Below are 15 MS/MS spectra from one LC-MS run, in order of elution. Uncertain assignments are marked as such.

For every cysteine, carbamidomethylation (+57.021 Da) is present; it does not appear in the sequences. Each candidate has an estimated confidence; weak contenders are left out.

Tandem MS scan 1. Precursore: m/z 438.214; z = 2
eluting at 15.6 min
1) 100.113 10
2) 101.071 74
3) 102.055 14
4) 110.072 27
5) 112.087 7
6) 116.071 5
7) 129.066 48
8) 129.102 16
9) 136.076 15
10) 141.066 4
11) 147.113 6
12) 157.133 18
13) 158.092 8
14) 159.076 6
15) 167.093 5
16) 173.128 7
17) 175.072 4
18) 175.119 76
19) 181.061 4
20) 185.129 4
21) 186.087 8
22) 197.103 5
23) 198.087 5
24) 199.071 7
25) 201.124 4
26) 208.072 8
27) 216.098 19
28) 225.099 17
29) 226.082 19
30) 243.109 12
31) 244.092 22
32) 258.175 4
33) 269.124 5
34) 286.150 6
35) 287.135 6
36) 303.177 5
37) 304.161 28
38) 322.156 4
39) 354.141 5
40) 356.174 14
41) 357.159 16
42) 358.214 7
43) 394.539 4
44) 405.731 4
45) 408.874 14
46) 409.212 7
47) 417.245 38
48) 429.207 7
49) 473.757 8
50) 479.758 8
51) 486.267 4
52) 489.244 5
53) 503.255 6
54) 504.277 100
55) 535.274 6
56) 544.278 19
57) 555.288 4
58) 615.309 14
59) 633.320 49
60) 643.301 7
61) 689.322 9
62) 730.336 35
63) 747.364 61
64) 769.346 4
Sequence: GANESLER
Estimated confidence: very high
Mods: none
Chemical formula: C34H58N12O15
Backbone bonds with an ion: 6 of 7
Marked peaks:
m/z 175.119: y1
m/z 304.161: y2
m/z 417.245: y3
m/z 504.277: y4
m/z 633.320: y5
m/z 747.364: y6
m/z 129.066: b2
m/z 243.109: b3
m/z 158.092: y1-NH3
m/z 286.150: y2-H2O
m/z 287.135: y2-NH3
m/z 486.267: y4-H2O
m/z 615.309: y5-H2O
m/z 730.336: y6-NH3
m/z 225.099: b3-H2O
m/z 226.082: b3-NH3
m/z 354.141: b4-H2O
m/z 101.071: a2
m/z 429.207: prec-H2O²⁺
m/z 173.128: int. SL-CO
m/z 186.087: int. AN
m/z 201.124: int. SL
m/z 216.098: int. NE-CO
m/z 244.092: int. NE
m/z 102.055: imm. E
m/z 112.087: imm. R-NH3

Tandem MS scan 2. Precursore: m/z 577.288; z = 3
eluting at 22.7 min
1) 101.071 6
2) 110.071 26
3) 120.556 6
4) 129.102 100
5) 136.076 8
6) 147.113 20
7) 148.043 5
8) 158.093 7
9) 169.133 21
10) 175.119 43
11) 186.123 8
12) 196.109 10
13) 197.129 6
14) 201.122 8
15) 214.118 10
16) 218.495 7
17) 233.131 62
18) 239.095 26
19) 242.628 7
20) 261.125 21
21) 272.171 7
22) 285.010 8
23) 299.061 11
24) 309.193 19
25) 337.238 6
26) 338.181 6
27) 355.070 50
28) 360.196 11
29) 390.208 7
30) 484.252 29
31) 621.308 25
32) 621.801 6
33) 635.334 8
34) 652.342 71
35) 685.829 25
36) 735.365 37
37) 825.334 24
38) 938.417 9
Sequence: M(ox)LVESGTTDKPAPPDR
Estimated confidence: high
Mods: oxidation on M1
Chemical formula: C72H120N20O27S
Backbone bonds with an ion: 6 of 15
Marked peaks:
m/z 175.119: y1
m/z 484.252: y4
m/z 242.628: y4²⁺
m/z 652.342: y6
m/z 621.308: y12²⁺
m/z 685.829: y13²⁺
m/z 735.365: y14²⁺
m/z 261.125: b2
m/z 360.196: b3
m/z 158.093: y1-NH3
m/z 197.129: b2-CH4SO
m/z 233.131: a2

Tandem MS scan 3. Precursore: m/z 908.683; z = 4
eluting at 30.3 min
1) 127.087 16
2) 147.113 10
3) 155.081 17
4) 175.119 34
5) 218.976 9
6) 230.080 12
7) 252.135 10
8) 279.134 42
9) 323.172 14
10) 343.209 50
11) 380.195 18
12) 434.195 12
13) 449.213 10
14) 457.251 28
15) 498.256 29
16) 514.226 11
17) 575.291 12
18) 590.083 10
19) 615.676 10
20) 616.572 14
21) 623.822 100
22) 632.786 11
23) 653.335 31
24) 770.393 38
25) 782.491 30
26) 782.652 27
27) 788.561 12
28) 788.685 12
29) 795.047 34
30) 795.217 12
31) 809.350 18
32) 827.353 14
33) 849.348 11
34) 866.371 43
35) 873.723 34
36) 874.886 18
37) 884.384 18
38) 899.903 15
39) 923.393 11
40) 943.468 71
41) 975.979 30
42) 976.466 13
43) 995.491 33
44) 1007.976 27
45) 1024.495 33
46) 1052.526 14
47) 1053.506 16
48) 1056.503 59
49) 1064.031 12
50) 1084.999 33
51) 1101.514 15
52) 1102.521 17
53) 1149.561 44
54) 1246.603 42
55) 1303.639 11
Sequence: GPSGSQGQQGPPQGSLGPPPQGGM(ox)QGPPGPQGQQNPAR
Estimated confidence: high
Mods: oxidation on M24
Chemical formula: C150H235N51O53S
Backbone bonds with an ion: 16 of 37
Marked peaks:
m/z 175.119: y1
m/z 343.209: y3
m/z 457.251: y4
m/z 770.393: y7
m/z 995.491: y9
m/z 498.256: y9²⁺
m/z 1052.526: y10
m/z 1149.561: y11
m/z 575.291: y11²⁺
m/z 623.822: y12²⁺
m/z 1303.639: y13
m/z 1007.976: y20²⁺
m/z 1056.503: y21²⁺
m/z 1084.999: y22²⁺
m/z 155.081: b2
m/z 514.226: b6
m/z 827.353: b9
m/z 884.384: b10
m/z 975.979: y20-CH4SO²⁺
m/z 809.350: b9-H2O
m/z 866.371: b10-H2O
m/z 127.087: a2
m/z 252.135: int. GPP
m/z 323.172: int. PPQ
m/z 380.195: int. QGPP

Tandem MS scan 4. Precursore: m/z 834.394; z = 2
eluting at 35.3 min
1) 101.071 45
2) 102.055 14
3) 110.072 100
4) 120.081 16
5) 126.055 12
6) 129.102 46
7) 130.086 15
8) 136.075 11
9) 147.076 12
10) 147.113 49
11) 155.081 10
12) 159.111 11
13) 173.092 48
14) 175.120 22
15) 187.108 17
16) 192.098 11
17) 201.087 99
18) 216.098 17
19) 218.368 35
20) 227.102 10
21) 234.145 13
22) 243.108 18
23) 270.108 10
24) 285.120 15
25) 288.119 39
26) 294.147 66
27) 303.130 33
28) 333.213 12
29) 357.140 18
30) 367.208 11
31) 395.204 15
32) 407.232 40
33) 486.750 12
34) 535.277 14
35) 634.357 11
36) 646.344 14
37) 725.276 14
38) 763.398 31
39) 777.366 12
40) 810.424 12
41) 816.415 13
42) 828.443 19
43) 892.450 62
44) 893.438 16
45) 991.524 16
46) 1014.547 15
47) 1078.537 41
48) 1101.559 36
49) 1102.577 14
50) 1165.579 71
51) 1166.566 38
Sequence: AESSQSSVEENLLM(ox)K
Estimated confidence: very high
Mods: oxidation on M14
Chemical formula: C67H114N18O29S
Backbone bonds with an ion: 11 of 14
Marked peaks:
m/z 147.113: y1
m/z 294.147: y2
m/z 407.232: y3
m/z 634.357: y5
m/z 763.398: y6
m/z 892.450: y7
m/z 991.524: y8
m/z 1078.537: y9
m/z 1165.579: y10
m/z 201.087: b2
m/z 288.119: b3
m/z 129.102: y1-H2O
m/z 130.086: y1-NH3
m/z 828.443: y7-CH4SO
m/z 1014.547: y9-CH4SO
m/z 270.108: b3-H2O
m/z 357.140: b4-H2O
m/z 173.092: a2
m/z 159.111: int. SV-CO
m/z 187.108: int. SV
m/z 216.098: int. SQ
m/z 285.120: int. SSQ-H2O
m/z 303.130: int. SSQ
m/z 101.071: imm. Q
m/z 102.055: imm. E

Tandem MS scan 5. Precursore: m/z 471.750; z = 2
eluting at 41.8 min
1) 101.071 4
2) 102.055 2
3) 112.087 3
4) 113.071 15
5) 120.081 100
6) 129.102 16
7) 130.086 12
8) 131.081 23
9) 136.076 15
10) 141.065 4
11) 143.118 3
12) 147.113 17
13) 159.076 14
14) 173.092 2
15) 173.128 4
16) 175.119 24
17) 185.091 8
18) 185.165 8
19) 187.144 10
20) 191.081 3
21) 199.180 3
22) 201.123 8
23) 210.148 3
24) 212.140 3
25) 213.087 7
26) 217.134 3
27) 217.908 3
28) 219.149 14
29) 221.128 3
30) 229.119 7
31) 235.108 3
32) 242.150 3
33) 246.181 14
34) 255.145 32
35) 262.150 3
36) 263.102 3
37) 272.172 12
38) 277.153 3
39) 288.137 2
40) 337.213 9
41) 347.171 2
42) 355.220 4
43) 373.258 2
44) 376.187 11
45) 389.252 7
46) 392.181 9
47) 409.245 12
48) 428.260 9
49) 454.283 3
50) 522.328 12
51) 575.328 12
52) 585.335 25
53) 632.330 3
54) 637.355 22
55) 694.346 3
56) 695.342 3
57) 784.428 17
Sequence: GTFDIYVK
Estimated confidence: very high
Mods: none
Chemical formula: C45H67N9O13
Backbone bonds with an ion: 6 of 7
Marked peaks:
m/z 147.113: y1
m/z 246.181: y2
m/z 409.245: y3
m/z 522.328: y4
m/z 637.355: y5
m/z 784.428: y6
m/z 159.076: b2
m/z 129.102: y1-H2O
m/z 130.086: y1-NH3
m/z 141.065: b2-H2O
m/z 288.137: b3-H2O
m/z 131.081: a2
m/z 201.123: int. DI-CO
m/z 229.119: int. DI
m/z 235.108: int. FD-CO
m/z 263.102: int. FD
m/z 277.153: int. IY
m/z 376.187: int. FDI
m/z 392.181: int. DIY
m/z 120.081: imm. F
m/z 136.076: imm. Y

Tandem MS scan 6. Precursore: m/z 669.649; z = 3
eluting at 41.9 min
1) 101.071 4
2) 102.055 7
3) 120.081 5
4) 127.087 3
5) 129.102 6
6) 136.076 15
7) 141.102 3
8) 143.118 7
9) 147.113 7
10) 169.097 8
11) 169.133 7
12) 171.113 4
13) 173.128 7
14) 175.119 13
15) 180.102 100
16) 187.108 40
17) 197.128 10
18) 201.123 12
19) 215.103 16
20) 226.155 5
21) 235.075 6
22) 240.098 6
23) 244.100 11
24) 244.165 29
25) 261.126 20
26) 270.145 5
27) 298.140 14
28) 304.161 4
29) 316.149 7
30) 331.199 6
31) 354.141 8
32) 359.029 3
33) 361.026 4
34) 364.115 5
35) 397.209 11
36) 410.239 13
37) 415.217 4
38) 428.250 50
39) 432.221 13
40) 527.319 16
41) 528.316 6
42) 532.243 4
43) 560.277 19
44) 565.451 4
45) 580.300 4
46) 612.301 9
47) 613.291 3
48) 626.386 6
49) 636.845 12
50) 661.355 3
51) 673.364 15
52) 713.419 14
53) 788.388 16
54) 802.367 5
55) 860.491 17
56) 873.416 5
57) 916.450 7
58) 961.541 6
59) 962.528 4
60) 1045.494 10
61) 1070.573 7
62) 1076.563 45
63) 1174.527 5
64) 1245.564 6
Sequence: DVTVLSM(ox)AEEQDLQQER
Estimated confidence: very high
Mods: oxidation on M7
Chemical formula: C81H135N23O34S
Backbone bonds with an ion: 13 of 16
Marked peaks:
m/z 175.119: y1
m/z 304.161: y2
m/z 432.221: y3
m/z 560.277: y4
m/z 673.364: y5
m/z 788.388: y6
m/z 916.450: y7
m/z 1045.494: y8
m/z 1174.527: y9
m/z 1245.564: y10
m/z 215.103: b2
m/z 316.149: b3
m/z 415.217: b4
m/z 298.140: b3-H2O
m/z 397.209: b4-H2O
m/z 187.108: a2
m/z 101.071: imm. Q
m/z 102.055: imm. E
Further peaks fit a co-eluting peptide: IM(ox)NTFSVVPSPK/2 at m/z 668.35, with y1 147.113, y2 244.165, b2 261.126, y3 331.199, y4 428.250, y5 527.319, y6 626.386, y7 713.419, y8 860.491, y9 961.541

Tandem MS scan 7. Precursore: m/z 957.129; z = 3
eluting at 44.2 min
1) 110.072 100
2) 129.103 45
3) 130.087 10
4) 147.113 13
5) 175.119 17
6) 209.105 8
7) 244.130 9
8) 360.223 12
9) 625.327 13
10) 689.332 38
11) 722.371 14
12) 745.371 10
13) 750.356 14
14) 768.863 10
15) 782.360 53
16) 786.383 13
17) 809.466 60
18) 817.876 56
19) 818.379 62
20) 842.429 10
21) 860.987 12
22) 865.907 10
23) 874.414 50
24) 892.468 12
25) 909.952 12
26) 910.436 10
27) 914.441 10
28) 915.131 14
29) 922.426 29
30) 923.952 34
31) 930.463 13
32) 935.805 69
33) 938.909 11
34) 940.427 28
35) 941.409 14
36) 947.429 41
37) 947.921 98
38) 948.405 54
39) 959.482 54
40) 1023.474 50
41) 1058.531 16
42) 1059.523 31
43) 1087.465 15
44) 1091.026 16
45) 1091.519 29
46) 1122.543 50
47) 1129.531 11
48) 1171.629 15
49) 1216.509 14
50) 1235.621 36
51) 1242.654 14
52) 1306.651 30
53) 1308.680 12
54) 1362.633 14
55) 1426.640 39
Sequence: KDGQM(ox)LPGEDEPLHALVTANTM(ox)ENVK
Estimated confidence: very high
Mods: oxidation on M5 and oxidation on M22
Chemical formula: C120H197N33O44S2
Backbone bonds with an ion: 13 of 25
Marked peaks:
m/z 147.113: y1
m/z 360.223: y3
m/z 922.426: y8
m/z 1023.474: y9
m/z 1122.543: y10
m/z 1235.621: y11
m/z 1306.651: y12
m/z 722.371: y13²⁺
m/z 1091.026: y20²⁺
m/z 244.130: b2
m/z 689.332: b6
m/z 786.383: b7
m/z 1087.465: b10
m/z 1216.509: b11
m/z 1426.640: b13
m/z 782.360: b14²⁺
m/z 817.876: b15²⁺
m/z 874.414: b16²⁺
m/z 923.952: b17²⁺
m/z 129.103: y1-H2O
m/z 130.087: y1-NH3
m/z 959.482: y9-CH4SO
m/z 1171.629: y11-CH4SO
m/z 1362.633: y25-NH3²⁺
m/z 625.327: b6-CH4SO
m/z 865.907: b16-NH3²⁺
m/z 209.105: int. HA
m/z 110.072: imm. H
m/z 818.379: b15²⁺+i
m/z 1091.519: y20²⁺+i

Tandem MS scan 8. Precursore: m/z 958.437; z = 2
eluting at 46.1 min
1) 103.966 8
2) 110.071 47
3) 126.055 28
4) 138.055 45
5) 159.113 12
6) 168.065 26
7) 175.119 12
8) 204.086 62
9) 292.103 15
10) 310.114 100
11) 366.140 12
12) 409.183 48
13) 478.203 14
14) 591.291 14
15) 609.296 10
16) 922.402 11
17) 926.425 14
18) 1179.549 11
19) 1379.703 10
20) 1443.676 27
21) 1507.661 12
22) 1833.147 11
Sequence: DGHVSLQEYM(ox)AFM(ox)ISR
Estimated confidence: high
Mods: oxidation on M10 and oxidation on M13
Chemical formula: C82H126N22O27S2
Backbone bonds with an ion: 4 of 15
Marked peaks:
m/z 175.119: y1
m/z 310.114: b3
m/z 409.183: b4
m/z 609.296: b6
m/z 292.103: b3-H2O
m/z 478.203: b5-H2O
m/z 591.291: b6-H2O
m/z 110.071: imm. H

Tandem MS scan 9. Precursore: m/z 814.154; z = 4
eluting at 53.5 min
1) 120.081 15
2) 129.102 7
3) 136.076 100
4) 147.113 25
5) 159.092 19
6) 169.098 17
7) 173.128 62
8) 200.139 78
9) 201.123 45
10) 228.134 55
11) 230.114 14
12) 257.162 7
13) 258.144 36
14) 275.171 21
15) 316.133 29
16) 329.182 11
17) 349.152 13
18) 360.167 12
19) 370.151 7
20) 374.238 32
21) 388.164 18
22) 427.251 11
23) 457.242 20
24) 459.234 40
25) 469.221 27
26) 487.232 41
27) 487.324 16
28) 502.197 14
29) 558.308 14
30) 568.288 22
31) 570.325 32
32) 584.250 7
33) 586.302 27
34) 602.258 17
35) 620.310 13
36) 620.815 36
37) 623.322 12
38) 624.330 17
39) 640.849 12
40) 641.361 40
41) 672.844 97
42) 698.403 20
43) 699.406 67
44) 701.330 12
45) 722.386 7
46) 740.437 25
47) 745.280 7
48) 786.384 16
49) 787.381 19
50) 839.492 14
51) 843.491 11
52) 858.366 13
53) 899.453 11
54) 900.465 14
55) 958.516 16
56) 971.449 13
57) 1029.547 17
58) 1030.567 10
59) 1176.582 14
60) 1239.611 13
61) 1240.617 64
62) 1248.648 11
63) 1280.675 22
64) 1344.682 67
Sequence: NITQIAVVM(ox)GSCTAGGAYVPAM(ox)ADENIIVQK
Estimated confidence: very high
Mods: oxidation on M9 and oxidation on M22
Chemical formula: C138H229N37O47S3
Backbone bonds with an ion: 17 of 30
Marked peaks:
m/z 147.113: y1
m/z 275.171: y2
m/z 374.238: y3
m/z 487.324: y4
m/z 843.491: y7
m/z 958.516: y8
m/z 1029.547: y9
m/z 1176.582: y10
m/z 1344.682: y12
m/z 672.844: y12²⁺
m/z 722.386: y13²⁺
m/z 228.134: b2
m/z 329.182: b3
m/z 457.242: b4
m/z 570.325: b5
m/z 641.361: b6
m/z 740.437: b7
m/z 839.492: b8
m/z 129.102: y1-H2O
m/z 257.162: y2-H2O
m/z 258.144: y2-NH3
m/z 640.849: y12-CH4SO²⁺
m/z 200.139: a2
m/z 169.098: int. PA
m/z 230.114: int. TQ
m/z 316.133: int. PAM(ox)
m/z 349.152: int. GGAY
m/z 502.197: int. PAM(ox)AD
m/z 136.076: imm. Y

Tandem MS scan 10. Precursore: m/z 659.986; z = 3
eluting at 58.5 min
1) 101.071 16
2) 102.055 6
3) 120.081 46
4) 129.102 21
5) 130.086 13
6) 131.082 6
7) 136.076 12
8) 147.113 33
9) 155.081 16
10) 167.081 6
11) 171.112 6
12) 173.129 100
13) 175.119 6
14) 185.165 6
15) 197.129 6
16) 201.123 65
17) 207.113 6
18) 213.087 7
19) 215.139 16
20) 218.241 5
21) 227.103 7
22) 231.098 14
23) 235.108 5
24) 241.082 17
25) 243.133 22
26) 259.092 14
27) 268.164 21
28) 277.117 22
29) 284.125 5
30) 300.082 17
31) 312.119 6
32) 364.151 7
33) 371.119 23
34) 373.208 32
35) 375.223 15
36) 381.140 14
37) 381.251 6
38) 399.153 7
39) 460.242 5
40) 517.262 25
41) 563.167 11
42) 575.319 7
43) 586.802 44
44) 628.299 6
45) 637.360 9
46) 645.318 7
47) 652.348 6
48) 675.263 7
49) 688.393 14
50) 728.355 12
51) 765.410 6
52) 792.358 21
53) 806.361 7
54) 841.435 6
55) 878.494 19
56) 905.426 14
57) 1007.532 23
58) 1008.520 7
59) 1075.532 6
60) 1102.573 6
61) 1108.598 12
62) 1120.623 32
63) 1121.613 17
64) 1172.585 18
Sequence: EEASFELPGLLM(ox)QGSPEK
Estimated confidence: very high
Mods: oxidation on M12
Chemical formula: C86H136N20O31S
Backbone bonds with an ion: 10 of 17
Marked peaks:
m/z 147.113: y1
m/z 373.208: y3
m/z 460.242: y4
m/z 517.262: y5
m/z 645.318: y6
m/z 792.358: y7
m/z 905.426: y8
m/z 1075.532: y10
m/z 1172.585: y11
m/z 586.802: y11²⁺
m/z 259.092: b2
m/z 806.361: b7
m/z 129.102: y1-H2O
m/z 130.086: y1-NH3
m/z 628.299: y6-NH3
m/z 728.355: y7-CH4SO
m/z 1108.598: y11-CH4SO
m/z 241.082: b2-H2O
m/z 312.119: b3-H2O
m/z 399.153: b4-H2O
m/z 675.263: b6-H2O
m/z 102.055: a1
m/z 231.098: a2
m/z 268.164: int. LPG
m/z 364.151: int. SFE
m/z 381.251: int. LPGL
m/z 101.071: imm. Q
m/z 120.081: imm. F
Further peaks fit a co-eluting peptide: TVLELQYVLDK/2 at m/z 660.87, with b2 201.123, y3 375.223, y6 765.410, y7 878.494, y9 1120.623

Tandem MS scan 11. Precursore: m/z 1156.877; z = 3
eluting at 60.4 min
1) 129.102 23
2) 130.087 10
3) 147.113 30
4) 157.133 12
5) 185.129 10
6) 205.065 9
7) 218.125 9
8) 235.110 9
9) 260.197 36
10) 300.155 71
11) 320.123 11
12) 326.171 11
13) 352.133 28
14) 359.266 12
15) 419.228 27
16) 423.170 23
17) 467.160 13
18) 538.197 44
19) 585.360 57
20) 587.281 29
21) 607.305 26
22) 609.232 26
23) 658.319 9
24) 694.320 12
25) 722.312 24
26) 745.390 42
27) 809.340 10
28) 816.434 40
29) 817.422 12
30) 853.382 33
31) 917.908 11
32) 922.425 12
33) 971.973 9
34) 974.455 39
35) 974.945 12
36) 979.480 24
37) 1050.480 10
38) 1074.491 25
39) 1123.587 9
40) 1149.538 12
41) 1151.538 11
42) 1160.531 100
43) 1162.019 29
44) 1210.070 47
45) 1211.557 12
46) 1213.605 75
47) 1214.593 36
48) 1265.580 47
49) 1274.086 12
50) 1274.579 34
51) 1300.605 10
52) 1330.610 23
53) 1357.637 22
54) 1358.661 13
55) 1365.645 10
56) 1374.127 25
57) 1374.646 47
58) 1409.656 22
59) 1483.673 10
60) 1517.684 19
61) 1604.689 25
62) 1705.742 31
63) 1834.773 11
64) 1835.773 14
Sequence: IADFGM(ox)ASLQVGDSLLETSCGSPHYACPEVIK
Estimated confidence: very high
Mods: oxidation on M6
Chemical formula: C149H234N38O51S3
Backbone bonds with an ion: 23 of 31
Marked peaks:
m/z 147.113: y1
m/z 260.197: y2
m/z 359.266: y3
m/z 585.360: y5
m/z 745.390: y6
m/z 816.434: y7
m/z 979.480: y8
m/z 1213.605: y10
m/z 607.305: y10²⁺
m/z 1357.637: y12
m/z 1517.684: y13
m/z 1604.689: y14
m/z 1705.742: y15
m/z 853.382: y15²⁺
m/z 1834.773: y16
m/z 917.908: y16²⁺
m/z 974.455: y17²⁺
m/z 1074.491: y19²⁺
m/z 1160.531: y21²⁺
m/z 1210.070: y22²⁺
m/z 1274.086: y23²⁺
m/z 1374.127: y25²⁺
m/z 1409.656: y26²⁺
m/z 185.129: b2
m/z 300.155: b3
m/z 722.312: b7
m/z 809.340: b8
m/z 922.425: b9
m/z 1050.480: b10
m/z 1149.538: b11
m/z 129.102: y1-H2O
m/z 130.087: y1-NH3
m/z 1151.538: y21-H2O²⁺
m/z 1265.580: y23-NH3²⁺
m/z 1365.645: y25-NH3²⁺
m/z 587.281: b6-CH4SO
m/z 658.319: b7-CH4SO
m/z 157.133: a2
m/z 694.320: a7
m/z 205.065: int. GM(ox)
m/z 320.123: int. DFG
m/z 326.171: int. PEV
m/z 352.133: int. FGM(ox)
m/z 423.170: int. FGM(ox)A
m/z 467.160: int. DFGM(ox)
m/z 1274.579: y23²⁺+i
m/z 1835.773: y16+i

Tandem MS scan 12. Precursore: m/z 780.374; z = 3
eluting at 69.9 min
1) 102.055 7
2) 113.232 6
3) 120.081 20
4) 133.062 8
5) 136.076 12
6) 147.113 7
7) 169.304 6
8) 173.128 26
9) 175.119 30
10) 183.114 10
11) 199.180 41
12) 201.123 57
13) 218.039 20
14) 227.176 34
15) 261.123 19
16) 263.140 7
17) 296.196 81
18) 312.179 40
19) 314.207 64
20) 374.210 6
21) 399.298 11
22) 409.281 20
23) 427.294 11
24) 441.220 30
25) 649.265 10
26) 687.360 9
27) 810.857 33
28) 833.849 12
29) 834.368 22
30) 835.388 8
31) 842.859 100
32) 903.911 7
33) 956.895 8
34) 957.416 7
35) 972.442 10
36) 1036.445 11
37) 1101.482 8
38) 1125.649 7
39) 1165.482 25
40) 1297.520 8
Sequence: ISLLLDPGSFMESDM(ox)FVEHR
Estimated confidence: very high
Mods: oxidation on M15
Chemical formula: C103H159N25O33S2
Backbone bonds with an ion: 10 of 19
Marked peaks:
m/z 175.119: y1
m/z 312.179: y2
m/z 441.220: y3
m/z 687.360: y5
m/z 1036.445: y8
m/z 1165.482: y9
m/z 842.859: y14²⁺
m/z 956.895: y16²⁺
m/z 201.123: b2
m/z 314.207: b3
m/z 427.294: b4
m/z 810.857: y14-CH4SO²⁺
m/z 833.849: y14-H2O²⁺
m/z 183.114: b2-H2O
m/z 296.196: b3-H2O
m/z 409.281: b4-H2O
m/z 173.128: a2
m/z 399.298: a4
m/z 199.180: int. LL-CO
m/z 227.176: int. LL
m/z 649.265: int. PGSFME
m/z 102.055: imm. E
m/z 120.081: imm. F

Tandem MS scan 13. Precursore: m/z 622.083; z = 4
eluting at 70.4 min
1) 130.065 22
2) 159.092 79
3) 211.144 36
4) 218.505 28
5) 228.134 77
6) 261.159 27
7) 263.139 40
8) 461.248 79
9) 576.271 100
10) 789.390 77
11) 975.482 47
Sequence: LNVTSTWNLASPLLSVNVDGTQR
Estimated confidence: low
Marked peaks:
m/z 461.248: y4
m/z 576.271: y5
m/z 789.390: y7
m/z 975.482: y9
m/z 228.134: b2
m/z 211.144: int. PL
m/z 159.092: imm. W

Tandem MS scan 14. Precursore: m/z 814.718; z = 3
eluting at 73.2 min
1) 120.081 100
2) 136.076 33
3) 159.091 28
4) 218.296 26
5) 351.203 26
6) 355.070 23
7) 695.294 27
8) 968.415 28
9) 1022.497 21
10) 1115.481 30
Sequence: DAQTLALTDEGLVFSWGDGDFGK
Estimated confidence: low
Marked peaks:
m/z 351.203: y3
m/z 695.294: y7
m/z 968.415: y9
m/z 1115.481: y10
m/z 120.081: imm. F
m/z 159.091: imm. W

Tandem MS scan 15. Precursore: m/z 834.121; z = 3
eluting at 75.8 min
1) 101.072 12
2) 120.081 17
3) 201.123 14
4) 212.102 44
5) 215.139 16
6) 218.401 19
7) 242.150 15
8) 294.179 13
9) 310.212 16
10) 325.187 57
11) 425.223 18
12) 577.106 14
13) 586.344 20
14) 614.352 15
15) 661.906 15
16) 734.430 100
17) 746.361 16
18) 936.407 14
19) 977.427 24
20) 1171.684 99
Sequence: VTTQLAQADSSQVPNLIPVLMFK
Estimated confidence: high
Mods: none
Chemical formula: C112H186N28O34S
Backbone bonds with an ion: 6 of 22
Marked peaks:
m/z 294.179: y2
m/z 425.223: y3
m/z 734.430: y6
m/z 1171.684: y10
m/z 586.344: y10²⁺
m/z 201.123: b2
m/z 614.352: b6
m/z 212.102: int. PN
m/z 242.150: int. QL
m/z 310.212: int. IPV
m/z 325.187: int. QVP
m/z 101.072: imm. Q
m/z 120.081: imm. F

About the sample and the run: The sample derives from Mus musculus. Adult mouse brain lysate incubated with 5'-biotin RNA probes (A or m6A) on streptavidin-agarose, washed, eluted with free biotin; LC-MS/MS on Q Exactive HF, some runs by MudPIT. Experimental condition: material: brain lysate; extract: RNA pulldown eluate (biotin elution). Cleaved with trypsin. Instrument: Q Exactive HF.